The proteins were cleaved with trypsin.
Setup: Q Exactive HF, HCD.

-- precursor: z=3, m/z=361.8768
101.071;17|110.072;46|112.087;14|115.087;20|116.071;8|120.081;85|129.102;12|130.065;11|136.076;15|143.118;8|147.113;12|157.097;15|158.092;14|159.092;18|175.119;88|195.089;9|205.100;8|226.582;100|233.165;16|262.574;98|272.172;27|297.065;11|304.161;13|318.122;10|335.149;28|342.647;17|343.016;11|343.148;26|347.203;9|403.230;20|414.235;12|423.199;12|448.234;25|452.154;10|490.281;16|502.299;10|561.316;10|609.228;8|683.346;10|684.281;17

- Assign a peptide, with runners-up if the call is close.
  KDGIPAVVER
Estimated confidence: secure, 99%

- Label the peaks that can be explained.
  112.09 (imm R-17), 158.09 (y1-17), 175.12 (y1), 304.16 (y2), 403.23 (y3), 414.24 (b4), 502.30 (y4)

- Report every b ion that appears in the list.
  b4.

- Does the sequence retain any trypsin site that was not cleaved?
  missed=1; after K1.

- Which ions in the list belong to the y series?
  y1, y2, y3 and y4.

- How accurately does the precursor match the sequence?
  The calculated value is m/z 361.8767, and the resulting error is +0.1 ppm.